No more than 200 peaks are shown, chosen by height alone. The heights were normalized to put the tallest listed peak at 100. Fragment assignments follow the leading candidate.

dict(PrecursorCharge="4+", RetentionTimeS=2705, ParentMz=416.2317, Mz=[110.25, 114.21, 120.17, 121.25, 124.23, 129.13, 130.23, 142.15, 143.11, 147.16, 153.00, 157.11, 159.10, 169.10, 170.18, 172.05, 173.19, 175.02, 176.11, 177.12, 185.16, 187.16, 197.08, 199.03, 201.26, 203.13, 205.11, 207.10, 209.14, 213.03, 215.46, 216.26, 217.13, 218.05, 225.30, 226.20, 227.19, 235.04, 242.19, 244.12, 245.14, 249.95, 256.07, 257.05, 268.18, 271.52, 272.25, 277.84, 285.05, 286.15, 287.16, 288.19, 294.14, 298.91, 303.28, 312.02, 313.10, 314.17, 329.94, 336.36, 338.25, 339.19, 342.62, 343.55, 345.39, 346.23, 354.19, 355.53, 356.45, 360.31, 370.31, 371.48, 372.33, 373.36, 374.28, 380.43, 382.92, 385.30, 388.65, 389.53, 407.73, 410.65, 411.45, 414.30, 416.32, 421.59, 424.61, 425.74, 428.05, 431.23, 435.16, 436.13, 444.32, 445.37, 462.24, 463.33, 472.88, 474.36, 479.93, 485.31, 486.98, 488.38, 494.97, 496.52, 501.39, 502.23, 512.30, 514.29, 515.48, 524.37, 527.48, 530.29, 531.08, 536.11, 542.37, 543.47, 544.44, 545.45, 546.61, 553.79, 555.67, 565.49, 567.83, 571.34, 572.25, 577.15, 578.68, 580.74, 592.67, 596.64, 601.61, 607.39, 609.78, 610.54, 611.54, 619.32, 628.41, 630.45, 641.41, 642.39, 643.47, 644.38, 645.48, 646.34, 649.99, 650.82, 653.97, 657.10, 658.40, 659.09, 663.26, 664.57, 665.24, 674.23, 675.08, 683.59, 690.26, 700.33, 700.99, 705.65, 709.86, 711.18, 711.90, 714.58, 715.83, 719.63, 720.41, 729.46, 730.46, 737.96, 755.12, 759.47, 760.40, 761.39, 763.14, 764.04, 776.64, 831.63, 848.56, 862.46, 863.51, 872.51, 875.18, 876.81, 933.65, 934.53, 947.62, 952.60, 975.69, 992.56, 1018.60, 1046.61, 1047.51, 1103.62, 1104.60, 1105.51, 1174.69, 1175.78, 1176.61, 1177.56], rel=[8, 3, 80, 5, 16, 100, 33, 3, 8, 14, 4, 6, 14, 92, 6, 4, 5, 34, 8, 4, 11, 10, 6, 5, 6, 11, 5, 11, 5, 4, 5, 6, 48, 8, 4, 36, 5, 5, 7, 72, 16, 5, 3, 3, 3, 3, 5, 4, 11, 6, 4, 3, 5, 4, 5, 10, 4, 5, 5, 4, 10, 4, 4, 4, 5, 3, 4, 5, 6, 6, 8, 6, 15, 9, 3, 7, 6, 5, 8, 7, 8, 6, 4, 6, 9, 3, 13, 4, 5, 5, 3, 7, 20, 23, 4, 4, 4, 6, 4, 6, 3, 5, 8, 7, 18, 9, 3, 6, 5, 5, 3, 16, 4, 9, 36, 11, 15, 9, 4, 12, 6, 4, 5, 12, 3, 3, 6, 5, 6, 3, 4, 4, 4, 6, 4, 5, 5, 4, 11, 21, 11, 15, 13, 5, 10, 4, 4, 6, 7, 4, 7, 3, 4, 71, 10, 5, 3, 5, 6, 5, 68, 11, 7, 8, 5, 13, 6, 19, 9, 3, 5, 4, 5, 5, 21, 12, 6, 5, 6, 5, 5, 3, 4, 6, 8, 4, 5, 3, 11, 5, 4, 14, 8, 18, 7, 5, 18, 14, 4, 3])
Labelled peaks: 120.17 = F immonium, 129.13 = y(1)-H2O+, 147.16 = y(1)+, 217.13 = a(2)+, 226.20 = y(2)-H2O+, 244.12 = y(2)+, 372.33 = y(3)+, 388.65 = y(7)++, 485.31 = y(4)+, 542.37 = y(5)+, 543.47 = y(5)+ 13C, 658.40 = b(6)+, 674.23 = y(12)++, 709.86 = b(13)++ or y(13)++
Interpretation: IMAGERLDSFGLKPK
P(correct): 0.99
Also possible: -
Elemental formula: C74H124N20O21S; Theoretical neutral mass: 1660.8971 Da; Precursor mass error: +0.4 ppm; Explained intensity: 29%; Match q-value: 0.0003; Observed mass: 1660.898 Da; Order not shown by the fragments: I1-A3, G4-R6, L7-D8, S9-F10

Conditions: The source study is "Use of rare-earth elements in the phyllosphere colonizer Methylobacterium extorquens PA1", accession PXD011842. The sample originates from Methylorubrum extorquens PA1. Experimental condition: strain: PA1; material: bacterial cells. The proteins underwent trypsin digestion. MS2 spectra: HCD, acquired on Orbitrap Fusion. Fragment tolerance: 0.5 m/z.